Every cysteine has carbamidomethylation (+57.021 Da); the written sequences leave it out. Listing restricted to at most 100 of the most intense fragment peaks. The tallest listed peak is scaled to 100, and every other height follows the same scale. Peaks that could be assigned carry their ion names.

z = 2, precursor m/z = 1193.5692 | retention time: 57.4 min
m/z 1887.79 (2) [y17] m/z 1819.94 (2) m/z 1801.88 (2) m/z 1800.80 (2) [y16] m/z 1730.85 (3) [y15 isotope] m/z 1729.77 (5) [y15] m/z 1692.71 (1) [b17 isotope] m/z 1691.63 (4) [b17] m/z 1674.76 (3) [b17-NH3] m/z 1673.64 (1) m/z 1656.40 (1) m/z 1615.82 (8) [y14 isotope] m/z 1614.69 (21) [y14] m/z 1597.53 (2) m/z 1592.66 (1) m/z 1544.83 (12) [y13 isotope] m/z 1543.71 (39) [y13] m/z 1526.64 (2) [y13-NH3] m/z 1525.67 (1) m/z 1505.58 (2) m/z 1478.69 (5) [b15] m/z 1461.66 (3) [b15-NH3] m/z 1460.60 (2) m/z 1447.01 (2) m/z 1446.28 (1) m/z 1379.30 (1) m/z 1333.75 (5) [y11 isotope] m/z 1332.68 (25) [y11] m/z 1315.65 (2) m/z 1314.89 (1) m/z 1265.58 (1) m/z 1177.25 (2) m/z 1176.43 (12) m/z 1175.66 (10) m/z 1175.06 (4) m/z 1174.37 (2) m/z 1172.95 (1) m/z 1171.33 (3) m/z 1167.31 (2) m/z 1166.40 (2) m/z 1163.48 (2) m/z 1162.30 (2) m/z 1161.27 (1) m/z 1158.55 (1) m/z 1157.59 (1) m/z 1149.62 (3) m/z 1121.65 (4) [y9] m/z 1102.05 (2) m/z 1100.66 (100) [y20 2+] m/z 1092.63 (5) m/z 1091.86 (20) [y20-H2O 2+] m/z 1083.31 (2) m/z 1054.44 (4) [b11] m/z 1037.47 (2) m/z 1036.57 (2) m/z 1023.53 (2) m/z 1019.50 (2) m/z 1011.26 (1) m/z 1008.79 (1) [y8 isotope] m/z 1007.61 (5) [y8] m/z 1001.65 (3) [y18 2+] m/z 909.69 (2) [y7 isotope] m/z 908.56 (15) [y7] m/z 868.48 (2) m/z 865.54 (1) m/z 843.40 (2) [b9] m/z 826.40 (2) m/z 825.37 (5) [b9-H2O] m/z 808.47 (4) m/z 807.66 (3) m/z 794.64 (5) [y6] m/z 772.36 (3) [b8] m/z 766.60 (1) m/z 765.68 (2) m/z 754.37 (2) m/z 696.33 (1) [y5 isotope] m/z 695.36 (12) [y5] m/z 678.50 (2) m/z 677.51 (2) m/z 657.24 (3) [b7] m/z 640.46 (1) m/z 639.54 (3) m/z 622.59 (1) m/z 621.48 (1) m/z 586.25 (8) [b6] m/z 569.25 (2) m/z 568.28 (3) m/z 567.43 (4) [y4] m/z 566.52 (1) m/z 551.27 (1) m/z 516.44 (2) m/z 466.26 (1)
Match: SVPTNSADAPNPNNVNVQTQYR [99%]
Modifications: none | Chemical formula: C99H156N32O37 | Monoisotopic mass: 2385.1309 Da | Error: -3.0 ppm | Bonds covered: 14 of 21 | Organism: Saccharomyces cerevisiae | Residues the ladder does not order: S1-V2, P3-T4, P10-N11, P12-N13, T19-R22

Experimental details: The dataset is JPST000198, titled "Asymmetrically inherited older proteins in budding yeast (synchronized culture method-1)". Organism: Saccharomyces cerevisiae. The study looks for older proteins that are asymmetrically kept by budding yeast mother cells during division. Cells were synchronized in G1 with alpha-factor mating pheromone, then grown through one cycle while newly made proteins were labelled with a stable isotope amino acid. Mother and daughter cells were then separated and analysed in three datasets, each split into fractions. Experimental condition: material: mother cells; treatment: alpha-factor synchronization; time: one cell cycle after G1 release; fraction: fraction 10. Cleaved with trypsin. Analysis was carried out on LTQ Orbitrap. Fragment m/z values are accurate only to about 0.5.